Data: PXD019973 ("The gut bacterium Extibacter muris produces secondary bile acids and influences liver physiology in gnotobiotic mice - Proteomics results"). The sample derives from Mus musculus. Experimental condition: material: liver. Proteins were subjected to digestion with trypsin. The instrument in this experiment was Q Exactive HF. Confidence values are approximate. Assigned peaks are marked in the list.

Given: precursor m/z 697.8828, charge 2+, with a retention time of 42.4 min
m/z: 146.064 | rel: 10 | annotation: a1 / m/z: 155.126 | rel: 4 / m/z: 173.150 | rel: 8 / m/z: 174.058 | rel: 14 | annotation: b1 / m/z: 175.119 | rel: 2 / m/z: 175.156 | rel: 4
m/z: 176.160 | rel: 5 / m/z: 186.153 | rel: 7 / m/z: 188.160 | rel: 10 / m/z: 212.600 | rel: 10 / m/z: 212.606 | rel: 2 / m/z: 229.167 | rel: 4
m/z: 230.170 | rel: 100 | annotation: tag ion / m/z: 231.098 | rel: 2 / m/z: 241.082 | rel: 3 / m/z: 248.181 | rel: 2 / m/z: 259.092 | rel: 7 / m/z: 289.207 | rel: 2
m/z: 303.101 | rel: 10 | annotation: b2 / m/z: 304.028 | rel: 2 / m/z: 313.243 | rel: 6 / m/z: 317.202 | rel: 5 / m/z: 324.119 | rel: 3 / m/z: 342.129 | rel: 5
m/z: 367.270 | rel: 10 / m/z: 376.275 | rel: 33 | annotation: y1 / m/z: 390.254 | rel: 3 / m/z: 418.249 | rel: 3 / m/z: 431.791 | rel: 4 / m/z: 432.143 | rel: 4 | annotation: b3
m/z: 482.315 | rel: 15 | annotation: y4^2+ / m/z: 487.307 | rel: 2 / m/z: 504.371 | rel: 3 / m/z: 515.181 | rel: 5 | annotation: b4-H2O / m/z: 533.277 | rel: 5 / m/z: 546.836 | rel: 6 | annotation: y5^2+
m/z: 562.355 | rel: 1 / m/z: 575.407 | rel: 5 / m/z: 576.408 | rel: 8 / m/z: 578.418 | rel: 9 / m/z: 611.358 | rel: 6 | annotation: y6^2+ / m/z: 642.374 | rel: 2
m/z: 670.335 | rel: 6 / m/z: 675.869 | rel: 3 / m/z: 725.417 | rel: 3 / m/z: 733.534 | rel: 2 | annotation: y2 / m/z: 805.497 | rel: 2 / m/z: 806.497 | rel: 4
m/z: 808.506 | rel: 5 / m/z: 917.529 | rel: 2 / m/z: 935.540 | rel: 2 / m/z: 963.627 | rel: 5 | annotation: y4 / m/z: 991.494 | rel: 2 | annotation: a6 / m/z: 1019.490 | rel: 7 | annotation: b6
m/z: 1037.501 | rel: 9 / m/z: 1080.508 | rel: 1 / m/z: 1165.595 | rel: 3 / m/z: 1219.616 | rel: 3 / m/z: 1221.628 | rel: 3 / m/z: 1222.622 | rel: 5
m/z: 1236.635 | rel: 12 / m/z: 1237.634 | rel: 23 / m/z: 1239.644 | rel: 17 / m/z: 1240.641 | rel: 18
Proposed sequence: [+42.0106]-MEETEK[+229.1629]K[+229.1629]
Assignment confidence: probable, 95%
PTMs: acetylation on the N-terminus, a TMT 6/10/11-plex tag on K6 and a TMT 6/10/11-plex tag on K7; Formula: C54[13C]8H105N11[15N]2O20S; Explained intensity: 45%; Bond coverage: 5 of 6; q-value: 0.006; Taxon: Mus musculus; Measured neutral mass: 1393.751 Da